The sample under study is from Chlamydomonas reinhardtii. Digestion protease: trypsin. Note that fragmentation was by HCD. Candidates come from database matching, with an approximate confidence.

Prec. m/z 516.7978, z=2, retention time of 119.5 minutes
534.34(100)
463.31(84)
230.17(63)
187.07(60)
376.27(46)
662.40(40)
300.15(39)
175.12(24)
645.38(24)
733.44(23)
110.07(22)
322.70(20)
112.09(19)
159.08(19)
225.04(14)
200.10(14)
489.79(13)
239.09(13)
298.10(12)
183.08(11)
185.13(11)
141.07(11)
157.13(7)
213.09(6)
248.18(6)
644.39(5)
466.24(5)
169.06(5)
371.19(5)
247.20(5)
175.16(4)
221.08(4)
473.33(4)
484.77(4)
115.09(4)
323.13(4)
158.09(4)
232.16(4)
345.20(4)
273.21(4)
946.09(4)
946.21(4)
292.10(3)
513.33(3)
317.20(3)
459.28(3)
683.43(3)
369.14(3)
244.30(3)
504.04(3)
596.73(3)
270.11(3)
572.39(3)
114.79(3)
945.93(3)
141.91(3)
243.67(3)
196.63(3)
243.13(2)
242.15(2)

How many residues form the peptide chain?
Residues: 8.

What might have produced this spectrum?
{"GELAQASK[TMT6plex]": "firm"}

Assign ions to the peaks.
* 376.27 = y1 +K[TMT6plex]
* 463.31 = y2 +S
* 534.34 = y3 +A
* 662.40 = y4 +Q
* 733.44 = y5 +A
* 187.07 = b2 +GE
* 300.15 = b3 +L
* 371.19 = b4 +A
* 644.39 = y4-H2O
* 645.38 = y4-NH3
* 322.70 = y4-H2O^2+
* 169.06 = b2-H2O
* 159.08 = a2
* 157.13 = int(LA-CO)
* 185.13 = int(LA)
* 200.10 = int(AQ)
* 243.13 = int(EL)
* 230.17 = tag ion

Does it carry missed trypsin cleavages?
No missed sites.

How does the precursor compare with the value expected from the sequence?
Against the calculated m/z of 516.7980, the error is -0.4 ppm.

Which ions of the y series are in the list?
y1, y2, y3, y4 and y5.